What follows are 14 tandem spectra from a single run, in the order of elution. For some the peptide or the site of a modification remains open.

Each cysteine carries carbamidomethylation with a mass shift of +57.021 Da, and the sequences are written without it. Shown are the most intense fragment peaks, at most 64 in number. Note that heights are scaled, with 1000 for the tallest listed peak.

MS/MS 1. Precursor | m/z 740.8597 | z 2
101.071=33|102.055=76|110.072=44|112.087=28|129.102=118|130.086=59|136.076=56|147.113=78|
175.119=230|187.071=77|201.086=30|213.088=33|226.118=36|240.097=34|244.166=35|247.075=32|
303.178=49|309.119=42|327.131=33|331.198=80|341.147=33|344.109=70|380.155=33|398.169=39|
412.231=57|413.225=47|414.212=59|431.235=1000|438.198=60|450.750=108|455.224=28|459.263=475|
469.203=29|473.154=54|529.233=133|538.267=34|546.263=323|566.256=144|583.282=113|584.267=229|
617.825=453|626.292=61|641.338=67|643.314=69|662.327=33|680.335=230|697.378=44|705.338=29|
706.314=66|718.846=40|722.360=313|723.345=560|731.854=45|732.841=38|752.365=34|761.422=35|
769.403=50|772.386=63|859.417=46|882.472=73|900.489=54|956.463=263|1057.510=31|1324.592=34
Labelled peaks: nothing assigned
Best hit: no peptide assigned

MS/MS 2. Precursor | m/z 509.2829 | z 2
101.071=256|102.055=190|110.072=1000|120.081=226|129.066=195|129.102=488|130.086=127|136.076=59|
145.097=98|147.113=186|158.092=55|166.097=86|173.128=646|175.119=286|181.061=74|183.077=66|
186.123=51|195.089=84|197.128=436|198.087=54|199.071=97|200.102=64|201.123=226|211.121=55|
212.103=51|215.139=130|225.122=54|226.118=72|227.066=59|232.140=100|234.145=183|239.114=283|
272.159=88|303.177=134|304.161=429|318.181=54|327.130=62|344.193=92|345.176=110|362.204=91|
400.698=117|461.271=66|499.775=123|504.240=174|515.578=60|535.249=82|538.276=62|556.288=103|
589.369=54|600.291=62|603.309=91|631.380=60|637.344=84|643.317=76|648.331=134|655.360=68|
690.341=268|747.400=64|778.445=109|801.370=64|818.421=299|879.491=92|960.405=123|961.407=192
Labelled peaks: nothing assigned
Best hit: no peptide assigned

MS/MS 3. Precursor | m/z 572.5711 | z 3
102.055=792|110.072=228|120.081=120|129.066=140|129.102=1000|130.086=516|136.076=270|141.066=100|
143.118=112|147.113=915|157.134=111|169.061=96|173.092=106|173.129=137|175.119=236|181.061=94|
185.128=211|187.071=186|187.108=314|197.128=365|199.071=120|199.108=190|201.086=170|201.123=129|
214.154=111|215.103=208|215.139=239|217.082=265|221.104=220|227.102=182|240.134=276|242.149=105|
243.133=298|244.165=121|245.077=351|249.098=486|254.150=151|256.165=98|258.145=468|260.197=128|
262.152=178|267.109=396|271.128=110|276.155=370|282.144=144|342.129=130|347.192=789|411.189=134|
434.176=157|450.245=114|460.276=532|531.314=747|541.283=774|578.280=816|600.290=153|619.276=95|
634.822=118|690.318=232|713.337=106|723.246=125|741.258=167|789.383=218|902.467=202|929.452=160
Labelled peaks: nothing assigned
Best hit: no confident match

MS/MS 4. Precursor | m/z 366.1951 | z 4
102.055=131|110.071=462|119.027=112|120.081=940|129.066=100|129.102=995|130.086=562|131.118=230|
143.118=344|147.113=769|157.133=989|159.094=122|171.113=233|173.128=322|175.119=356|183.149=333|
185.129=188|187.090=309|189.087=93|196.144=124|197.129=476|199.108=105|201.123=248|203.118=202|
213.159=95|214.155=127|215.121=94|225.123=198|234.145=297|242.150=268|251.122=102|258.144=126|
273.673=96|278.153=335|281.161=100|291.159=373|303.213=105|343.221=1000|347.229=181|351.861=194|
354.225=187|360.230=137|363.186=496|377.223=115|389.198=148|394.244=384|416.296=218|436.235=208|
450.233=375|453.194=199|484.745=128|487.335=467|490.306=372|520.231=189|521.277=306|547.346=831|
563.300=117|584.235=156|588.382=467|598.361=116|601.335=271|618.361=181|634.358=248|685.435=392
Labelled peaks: nothing assigned
Best hit: unknown

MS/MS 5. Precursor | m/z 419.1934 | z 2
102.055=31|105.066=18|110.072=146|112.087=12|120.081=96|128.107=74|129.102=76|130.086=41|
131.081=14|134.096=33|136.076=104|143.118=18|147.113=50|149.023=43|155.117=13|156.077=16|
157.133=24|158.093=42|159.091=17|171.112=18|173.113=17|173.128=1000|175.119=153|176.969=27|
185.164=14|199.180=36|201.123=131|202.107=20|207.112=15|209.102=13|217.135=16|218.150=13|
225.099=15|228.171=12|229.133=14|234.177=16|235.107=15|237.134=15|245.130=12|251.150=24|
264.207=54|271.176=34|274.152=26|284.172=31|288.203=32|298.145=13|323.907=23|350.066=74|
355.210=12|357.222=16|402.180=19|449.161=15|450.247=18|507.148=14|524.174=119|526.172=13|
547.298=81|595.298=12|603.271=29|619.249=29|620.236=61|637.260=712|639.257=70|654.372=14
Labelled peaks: nothing assigned
Best hit: unknown

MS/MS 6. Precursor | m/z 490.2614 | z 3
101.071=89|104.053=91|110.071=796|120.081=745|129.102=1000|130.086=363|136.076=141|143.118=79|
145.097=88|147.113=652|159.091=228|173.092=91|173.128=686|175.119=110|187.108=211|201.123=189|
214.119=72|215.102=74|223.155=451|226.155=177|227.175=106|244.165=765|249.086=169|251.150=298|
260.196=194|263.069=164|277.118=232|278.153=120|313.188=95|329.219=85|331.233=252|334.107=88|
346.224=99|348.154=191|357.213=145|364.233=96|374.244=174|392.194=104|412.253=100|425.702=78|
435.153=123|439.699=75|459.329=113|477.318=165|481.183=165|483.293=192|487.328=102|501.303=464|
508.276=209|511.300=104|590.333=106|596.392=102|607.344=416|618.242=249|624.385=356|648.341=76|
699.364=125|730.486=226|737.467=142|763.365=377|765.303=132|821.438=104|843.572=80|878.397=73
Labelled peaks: y1 147.11, y6 607.34, y8 821.44, b6 648.34, b7 763.37, y1-H2O 129.10, y1-NH3 130.09, y3-NH3 329.22, imm. Q 101.07, imm. F 120.08
Best hit: GFIQTTDVSSSAKK
How sure: weak, 40%
Other candidates: ISKYMDRAENIK as its M+1 isotope [very weak, 25%]; another sequence or form [very weak, 35%]

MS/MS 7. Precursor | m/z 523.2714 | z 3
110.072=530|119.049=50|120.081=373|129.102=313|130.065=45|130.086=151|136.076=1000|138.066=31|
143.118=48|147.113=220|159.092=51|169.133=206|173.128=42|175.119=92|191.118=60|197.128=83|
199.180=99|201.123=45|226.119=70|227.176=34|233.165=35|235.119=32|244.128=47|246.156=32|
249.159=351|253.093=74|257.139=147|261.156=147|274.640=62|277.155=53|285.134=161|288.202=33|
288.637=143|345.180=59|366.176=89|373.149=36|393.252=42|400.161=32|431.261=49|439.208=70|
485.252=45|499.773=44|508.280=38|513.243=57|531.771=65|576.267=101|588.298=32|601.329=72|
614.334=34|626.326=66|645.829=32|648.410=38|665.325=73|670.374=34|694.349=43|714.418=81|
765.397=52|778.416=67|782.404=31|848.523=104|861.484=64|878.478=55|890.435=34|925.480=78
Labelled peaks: nothing assigned
Best hit: not identified
Part of the spectrum fits: HFPGHLLAWDFVK, 3+, precursor 522.94. Ions: y1 147.11, b2 285.13, y3 393.25, b4 439.21, y4 508.28, b5 576.27, y6 765.40, y7 878.48

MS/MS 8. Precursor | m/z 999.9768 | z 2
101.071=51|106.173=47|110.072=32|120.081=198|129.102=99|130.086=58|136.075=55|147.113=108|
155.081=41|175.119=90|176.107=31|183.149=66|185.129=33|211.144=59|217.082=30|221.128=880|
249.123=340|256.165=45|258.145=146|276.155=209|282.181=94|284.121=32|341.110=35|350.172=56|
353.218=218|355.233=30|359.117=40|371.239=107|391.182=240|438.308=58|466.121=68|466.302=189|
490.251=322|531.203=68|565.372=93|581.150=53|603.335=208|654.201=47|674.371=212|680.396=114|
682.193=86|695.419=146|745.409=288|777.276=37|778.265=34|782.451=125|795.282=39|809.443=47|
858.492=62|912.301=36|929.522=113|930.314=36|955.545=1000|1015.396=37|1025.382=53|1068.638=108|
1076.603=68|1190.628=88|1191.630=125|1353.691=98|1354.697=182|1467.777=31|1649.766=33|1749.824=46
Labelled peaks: nothing assigned
Best hit: no peptide assigned
Part of the spectrum fits: ATENDIYNFFSPLNPVR, 2+, precursor 998.99. Ions: y1 175.12, y3 371.24, b5 531.20, y6 695.42, y7 782.45, y8 929.52, y10 1190.63, y11 1353.69

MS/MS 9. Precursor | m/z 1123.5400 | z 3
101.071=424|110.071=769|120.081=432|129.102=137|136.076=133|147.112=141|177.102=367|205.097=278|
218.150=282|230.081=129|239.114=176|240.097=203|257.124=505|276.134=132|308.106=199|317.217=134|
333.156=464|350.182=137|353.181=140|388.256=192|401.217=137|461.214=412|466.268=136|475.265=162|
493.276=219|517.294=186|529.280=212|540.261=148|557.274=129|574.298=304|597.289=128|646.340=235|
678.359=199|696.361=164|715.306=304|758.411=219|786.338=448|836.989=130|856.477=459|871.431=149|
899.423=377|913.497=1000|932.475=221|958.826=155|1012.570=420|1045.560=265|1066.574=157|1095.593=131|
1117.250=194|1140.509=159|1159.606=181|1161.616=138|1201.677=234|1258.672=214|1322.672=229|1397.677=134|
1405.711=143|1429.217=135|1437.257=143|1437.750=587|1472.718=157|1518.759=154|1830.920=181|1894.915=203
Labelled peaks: nothing assigned
Best hit: no reliable match

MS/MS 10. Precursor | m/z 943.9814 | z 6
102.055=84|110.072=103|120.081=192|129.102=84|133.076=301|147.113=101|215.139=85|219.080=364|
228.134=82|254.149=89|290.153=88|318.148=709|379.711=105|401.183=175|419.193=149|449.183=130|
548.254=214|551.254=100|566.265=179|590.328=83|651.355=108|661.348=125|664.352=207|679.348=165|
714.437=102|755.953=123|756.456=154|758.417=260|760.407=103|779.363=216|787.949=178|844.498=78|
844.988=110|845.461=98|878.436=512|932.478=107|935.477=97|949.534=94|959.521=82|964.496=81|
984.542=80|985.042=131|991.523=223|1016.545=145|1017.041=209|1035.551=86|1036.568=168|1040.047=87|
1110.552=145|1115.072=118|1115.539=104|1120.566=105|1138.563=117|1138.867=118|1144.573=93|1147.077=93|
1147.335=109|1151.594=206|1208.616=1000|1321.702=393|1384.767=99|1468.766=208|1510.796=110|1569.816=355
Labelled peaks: nothing assigned
Best hit: unassigned

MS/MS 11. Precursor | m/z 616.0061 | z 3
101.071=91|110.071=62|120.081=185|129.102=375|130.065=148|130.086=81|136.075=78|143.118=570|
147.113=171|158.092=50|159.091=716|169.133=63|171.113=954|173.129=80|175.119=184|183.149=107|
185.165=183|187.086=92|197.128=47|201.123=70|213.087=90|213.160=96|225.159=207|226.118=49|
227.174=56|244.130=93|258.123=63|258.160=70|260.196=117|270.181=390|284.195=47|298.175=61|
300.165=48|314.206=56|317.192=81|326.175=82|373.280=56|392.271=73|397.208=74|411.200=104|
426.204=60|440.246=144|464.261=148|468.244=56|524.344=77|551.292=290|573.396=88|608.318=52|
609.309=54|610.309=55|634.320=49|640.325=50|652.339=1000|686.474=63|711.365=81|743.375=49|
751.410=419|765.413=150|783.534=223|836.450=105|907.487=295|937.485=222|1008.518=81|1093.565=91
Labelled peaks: nothing assigned
Best hit: unknown

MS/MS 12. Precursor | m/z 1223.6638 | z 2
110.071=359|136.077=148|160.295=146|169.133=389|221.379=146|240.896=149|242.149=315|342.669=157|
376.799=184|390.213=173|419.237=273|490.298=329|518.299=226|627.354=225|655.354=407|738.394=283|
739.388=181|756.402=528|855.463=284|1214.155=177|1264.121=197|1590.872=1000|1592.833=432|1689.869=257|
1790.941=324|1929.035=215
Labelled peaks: nothing assigned
Best hit: no reliable match

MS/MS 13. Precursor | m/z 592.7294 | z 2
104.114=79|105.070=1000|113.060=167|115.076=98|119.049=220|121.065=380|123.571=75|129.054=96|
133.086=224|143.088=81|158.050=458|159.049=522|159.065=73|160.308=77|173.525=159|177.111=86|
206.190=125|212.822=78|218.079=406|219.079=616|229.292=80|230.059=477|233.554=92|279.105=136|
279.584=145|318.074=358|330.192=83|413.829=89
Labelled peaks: nothing assigned
Best hit: not identified

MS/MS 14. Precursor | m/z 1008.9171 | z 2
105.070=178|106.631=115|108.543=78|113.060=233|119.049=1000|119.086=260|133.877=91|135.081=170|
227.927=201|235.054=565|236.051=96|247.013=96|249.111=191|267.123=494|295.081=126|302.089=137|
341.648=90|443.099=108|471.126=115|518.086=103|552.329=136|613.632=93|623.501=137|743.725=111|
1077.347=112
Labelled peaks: nothing assigned
Best hit: none found

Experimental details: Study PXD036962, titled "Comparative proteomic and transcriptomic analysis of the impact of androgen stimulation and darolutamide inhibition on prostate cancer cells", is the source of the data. The sample derives from Homo sapiens. Androgen-sensitive VCaP prostate cancer cells were stimulated with the synthetic androgen R1881 and treated with the AR antagonist darolutamide, and profiled by label-free proteomics at two time points. The study compares protein responses with transcript responses to androgen stimulation and AR inhibition. VCaP cells lysed in 5% SDS, trypsin digestion (S-trap), high-pH reverse phase fractionation into 6 fractions, 2 h nanoLC-MS/MS on Q Exactive Plus, label-free quantification with MaxQuant. Sample details: strain: VCaP; material: prostate cancer cell line. Digestion was done with trypsin. Measured on Q Exactive Plus (HCD).